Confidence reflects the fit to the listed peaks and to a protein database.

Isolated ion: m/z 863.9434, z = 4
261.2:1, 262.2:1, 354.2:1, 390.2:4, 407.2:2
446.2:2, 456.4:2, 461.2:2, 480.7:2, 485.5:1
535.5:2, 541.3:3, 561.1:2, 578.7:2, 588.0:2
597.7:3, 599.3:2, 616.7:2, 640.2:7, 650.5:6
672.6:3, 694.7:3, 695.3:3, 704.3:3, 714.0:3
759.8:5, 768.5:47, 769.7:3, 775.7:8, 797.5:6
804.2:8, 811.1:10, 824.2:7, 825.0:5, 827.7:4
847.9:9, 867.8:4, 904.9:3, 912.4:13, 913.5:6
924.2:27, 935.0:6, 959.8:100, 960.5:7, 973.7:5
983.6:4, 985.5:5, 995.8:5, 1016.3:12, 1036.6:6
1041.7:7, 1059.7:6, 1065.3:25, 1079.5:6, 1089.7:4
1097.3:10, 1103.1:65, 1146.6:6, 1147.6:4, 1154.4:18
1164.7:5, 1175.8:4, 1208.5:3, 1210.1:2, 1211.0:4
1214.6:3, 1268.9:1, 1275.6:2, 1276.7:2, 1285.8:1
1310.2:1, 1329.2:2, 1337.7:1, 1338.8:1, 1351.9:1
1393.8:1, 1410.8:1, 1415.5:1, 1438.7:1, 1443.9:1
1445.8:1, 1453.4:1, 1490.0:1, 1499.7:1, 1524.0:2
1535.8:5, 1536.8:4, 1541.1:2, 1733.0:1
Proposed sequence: SKLDFLANAPHQGVAALIAPYEYADFDQFLK (0.99)
Molecular formula: C162H238N38O46
Error: -0.2 ppm
Matched intensity: 69%
Bond coverage: 16 of 30
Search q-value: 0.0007
From protein: Putative TrmH family tRNA/rRNA methyltransferase (NWMN_0494, Q9AGT0)
Residues: 56-86
Order not fixed by the main ion series: S1-L6, A7-A9, P10-A16, P20-Y21
Fragment assignments: 535.5 -> y4 | 650.5 -> y5 | 797.5 -> y6 | 912.4 -> y7 | 983.6 -> y8 | 1146.6 -> y9 | 1535.8 -> y12 | 768.5 -> y12++ | 804.2 -> y13++ | 704.3 -> b6 | 960.5 -> b9 | 811.1 -> b16++ | 867.8 -> b17++ | 924.2 -> b18++ | 959.8 -> b19++ | 1089.7 -> b21++ | 1154.4 -> b22++ | 847.9 -> b24+++ | 1016.3 -> b28+++ | 1065.3 -> b29+++ | 1103.1 -> b30+++ | 1097.3 -> b30-H2O+++ or b30-NH3+++ | 913.5 -> y7 iso1 | 1147.6 -> y9 iso1 | 1536.8 -> y12 iso1

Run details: The sample was taken from Staphylococcus aureus subsp. aureus str. Newman. Recorded for this sample: strain: Newman; material: cells; medium: chemically defined medium without methionine; treatment: methionine addition after methionine deprivation; dose: 10 mM methionine. enzyme=trypsin. Fragment m/z values are accurate only to about 0.5.